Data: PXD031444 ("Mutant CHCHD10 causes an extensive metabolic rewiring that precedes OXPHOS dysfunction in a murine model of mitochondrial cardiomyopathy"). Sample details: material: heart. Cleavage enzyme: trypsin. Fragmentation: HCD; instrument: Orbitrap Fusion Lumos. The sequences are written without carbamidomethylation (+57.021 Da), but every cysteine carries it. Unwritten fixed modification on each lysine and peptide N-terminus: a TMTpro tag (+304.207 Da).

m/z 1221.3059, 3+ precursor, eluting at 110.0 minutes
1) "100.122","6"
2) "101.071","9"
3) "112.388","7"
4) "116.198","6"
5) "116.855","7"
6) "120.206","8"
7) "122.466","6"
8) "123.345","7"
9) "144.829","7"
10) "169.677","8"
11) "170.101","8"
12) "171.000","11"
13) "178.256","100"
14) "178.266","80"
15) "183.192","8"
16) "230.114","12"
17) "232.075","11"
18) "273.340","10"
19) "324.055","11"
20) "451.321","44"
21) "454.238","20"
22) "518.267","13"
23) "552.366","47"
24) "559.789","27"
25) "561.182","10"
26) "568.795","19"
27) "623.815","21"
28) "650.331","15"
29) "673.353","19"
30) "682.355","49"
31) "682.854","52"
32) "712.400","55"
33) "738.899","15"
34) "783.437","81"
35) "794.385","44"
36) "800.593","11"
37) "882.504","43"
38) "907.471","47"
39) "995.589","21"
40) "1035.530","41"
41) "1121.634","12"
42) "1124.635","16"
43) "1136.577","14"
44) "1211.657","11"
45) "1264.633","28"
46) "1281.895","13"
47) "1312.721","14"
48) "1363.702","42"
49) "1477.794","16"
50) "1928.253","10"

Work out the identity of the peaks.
{"y1": 451.321, "y2": 552.366, "y3": 712.400, "y4": 783.437, "y5": 882.504, "y6": 995.589, "y7": 1124.635, "y8": 1211.657, "y9": 1312.721, "b3": 650.331, "b5": 794.385, "b6": 907.471, "b7": 1035.530, "b8": 1136.577, "b9": 1264.633, "b10": 1363.702, "internal-QT": 230.114, "internal-CA": 232.075, "imm Q": 101.071}

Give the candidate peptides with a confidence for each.
- TEDSGLQTQVIAAATQCALSTSQ(deam)LVACTK 98%

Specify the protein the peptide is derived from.
Talin-1 (Tln1, P26039), residues 693 to 721.